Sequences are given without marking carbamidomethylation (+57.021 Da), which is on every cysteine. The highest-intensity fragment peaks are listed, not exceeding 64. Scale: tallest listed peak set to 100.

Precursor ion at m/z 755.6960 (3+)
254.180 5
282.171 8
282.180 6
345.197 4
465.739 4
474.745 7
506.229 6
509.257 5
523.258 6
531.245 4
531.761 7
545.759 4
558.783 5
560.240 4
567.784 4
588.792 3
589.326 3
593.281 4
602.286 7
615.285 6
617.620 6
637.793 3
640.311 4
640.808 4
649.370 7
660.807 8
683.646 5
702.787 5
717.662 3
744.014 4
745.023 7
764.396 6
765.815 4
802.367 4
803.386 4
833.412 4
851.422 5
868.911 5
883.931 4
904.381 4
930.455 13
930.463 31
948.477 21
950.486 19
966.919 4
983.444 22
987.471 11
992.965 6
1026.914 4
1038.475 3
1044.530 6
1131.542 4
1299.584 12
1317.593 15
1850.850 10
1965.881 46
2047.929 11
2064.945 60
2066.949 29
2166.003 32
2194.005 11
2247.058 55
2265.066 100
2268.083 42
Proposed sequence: VTVDDTNKNFS(-h2o)NPSDFNLQK
Estimated confidence: leaning
Measured neutral mass: 2264.066 Da
Assigned peaks: 649.370: y5, 764.396: y6, 851.422: y7, 948.477: y8, 474.745: y8(2+), 531.761: y9(2+), 1131.542: y10, 1850.850: y16, 1965.881: y17, 983.444: y17(2+), 2064.945: y18, 2166.003: y19, 987.471: b9, 567.784: b10(2+), 602.286: b11(2+), 1317.593: b12, 833.412: y7-H2O, 930.463: y8-H2O, 465.739: y8-H2O(2+), 1044.530: y9-H2O, 523.258: y9-NH3(2+), 2047.929: y18-NH3, 282.180: b3-H2O, 593.281: b11-H2O(2+), 1299.584: b12-H2O, 2265.066: prec

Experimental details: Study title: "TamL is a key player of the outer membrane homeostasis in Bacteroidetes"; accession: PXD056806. Sample from Flavobacterium johnsoniae. Experimental condition: medium: CYE medium. Proteolysis: trypsin. The mass spectrometer used for acquisition was timsTOF Pro.